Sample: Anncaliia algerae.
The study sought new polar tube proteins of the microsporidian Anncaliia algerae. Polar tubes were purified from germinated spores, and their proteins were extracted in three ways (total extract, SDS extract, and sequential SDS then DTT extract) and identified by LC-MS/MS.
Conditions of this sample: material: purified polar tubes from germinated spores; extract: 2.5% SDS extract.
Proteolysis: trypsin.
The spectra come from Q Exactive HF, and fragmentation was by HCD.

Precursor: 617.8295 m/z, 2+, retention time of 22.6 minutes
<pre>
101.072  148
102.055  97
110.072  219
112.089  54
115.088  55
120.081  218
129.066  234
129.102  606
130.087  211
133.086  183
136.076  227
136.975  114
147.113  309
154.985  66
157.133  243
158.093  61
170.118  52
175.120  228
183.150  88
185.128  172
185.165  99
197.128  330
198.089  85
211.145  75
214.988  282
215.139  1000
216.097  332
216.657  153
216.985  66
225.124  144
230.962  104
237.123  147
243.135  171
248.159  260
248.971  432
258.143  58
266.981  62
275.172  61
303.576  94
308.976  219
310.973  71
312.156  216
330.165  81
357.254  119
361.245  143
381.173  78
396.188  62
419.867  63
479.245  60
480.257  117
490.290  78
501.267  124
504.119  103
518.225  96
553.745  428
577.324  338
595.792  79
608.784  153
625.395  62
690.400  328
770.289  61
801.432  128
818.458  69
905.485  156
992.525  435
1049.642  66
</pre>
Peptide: EISSQLSEITK - firm
Modifications: none; Calculated monoisotopic mass: 1233.6452 Da; Error: -0.6 ppm; Share of listed intensity explained: 43%; Backbone bonds with an ion: 9 of 10; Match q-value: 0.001; Species: Anncaliia algerae; Measured neutral mass: 1233.644 Da
Matched peaks: {"101.072": "imm Q", "102.055": "a1", "129.102": "y1-H2O", "130.087": "y1-NH3", "147.113": "y1", "215.139": "a2", "225.124": "b2-H2O", "243.135": "b2", "248.159": "y2", "312.156": "b3-H2O", "330.165": "b3", "361.245": "y3", "490.290": "y4", "577.324": "y5", "690.400": "y6", "801.432": "y7-NH3", "818.458": "y7", "905.485": "y8", "992.525": "y9"}